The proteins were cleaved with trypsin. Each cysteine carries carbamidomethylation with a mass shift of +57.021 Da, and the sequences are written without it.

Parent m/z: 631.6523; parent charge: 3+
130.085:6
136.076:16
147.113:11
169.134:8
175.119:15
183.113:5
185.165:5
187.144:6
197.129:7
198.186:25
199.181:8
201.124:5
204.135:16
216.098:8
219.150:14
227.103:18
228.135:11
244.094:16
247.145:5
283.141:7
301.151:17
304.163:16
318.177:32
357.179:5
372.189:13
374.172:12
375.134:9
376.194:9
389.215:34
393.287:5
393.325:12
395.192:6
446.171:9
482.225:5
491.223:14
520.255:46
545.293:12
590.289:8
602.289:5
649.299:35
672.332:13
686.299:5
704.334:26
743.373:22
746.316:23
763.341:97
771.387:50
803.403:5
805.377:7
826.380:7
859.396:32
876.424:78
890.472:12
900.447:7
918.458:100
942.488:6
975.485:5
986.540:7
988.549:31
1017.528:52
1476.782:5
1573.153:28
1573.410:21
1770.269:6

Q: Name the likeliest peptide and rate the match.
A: LKTDSPEFVLNEMANGK (99%)

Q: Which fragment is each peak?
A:
y1 147.113
y2 204.135
y3 318.177
y4 389.215
y5 520.255
y6 649.299
y7 763.341
y8 876.424
y9 975.485
y15(2+) 826.380
b5 545.293
b7 771.387
b8 918.458
b9 1017.528
y1-17 130.085
y3-17 301.151
y4-17 372.189
y7-17 746.316
y8-17 859.396
b8-18 900.447
int NE-28 216.098
int FV-28 219.150
int PE 227.103
int LN 228.135
int NE 244.094
int FV 247.145
int LNE 357.179
int PEF 374.172
int NEM 375.134
int NEMA 446.171